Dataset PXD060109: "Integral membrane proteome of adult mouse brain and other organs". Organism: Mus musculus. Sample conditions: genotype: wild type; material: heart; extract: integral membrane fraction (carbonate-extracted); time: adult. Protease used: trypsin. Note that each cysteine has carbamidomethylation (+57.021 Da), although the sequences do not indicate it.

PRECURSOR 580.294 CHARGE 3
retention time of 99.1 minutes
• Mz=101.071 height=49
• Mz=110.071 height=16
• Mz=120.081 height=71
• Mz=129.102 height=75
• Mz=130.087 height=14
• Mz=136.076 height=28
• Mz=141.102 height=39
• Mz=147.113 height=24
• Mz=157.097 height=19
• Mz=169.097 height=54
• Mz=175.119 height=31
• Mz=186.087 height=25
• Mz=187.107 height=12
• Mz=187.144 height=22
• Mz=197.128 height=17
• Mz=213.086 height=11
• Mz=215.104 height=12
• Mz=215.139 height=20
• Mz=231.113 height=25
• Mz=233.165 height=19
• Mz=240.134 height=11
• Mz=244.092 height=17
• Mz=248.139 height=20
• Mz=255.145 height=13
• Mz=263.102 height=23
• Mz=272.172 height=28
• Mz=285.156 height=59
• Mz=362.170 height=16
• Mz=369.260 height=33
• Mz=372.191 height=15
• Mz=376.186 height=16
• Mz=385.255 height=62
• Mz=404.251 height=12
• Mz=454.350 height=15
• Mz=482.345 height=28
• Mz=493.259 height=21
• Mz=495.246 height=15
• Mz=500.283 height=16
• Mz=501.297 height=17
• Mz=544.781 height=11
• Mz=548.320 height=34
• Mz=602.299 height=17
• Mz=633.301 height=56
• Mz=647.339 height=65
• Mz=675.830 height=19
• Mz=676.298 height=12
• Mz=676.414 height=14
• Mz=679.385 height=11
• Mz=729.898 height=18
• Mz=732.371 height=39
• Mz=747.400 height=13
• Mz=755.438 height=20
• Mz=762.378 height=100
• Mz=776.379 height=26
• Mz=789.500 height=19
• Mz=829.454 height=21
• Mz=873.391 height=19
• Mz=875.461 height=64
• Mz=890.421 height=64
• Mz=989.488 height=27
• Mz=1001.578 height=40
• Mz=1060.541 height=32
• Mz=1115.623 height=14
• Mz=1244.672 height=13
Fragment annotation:
m/z 147.113: y(1)
m/z 404.251: y(3)
m/z 647.339: y(6)
m/z 776.379: y(7)
m/z 890.421: y(8)
m/z 989.488: y(9)
m/z 495.246: y(9)^2+
m/z 544.781: y(10)^2+
m/z 602.299: y(11)^2+
m/z 675.830: y(12)^2+
m/z 732.371: b(13)^2+
m/z 129.102: y(1)-18
m/z 130.087: y(1)-17
m/z 873.391: y(8)-17
m/z 372.191: b(3)-17
m/z 633.301: b(5)-18
m/z 101.071: a(1)
m/z 248.139: a(2)
m/z 244.092: internal EGG
m/z 362.170: internal FDV
m/z 376.186: internal IFD
m/z 120.081: imm F
Shortlist:
#1 QFIFDVVNEGGEKEK - 99%
Chemical formula: C78H119N19O26; Calculated mass: 1737.8574 Da; Share of listed intensity explained: 38%; Bonds covered: 10 of 14; Species: Mus musculus; Neutral mass: 1737.860 Da; Residues the ladder does not order: Q1-I3, G10-E12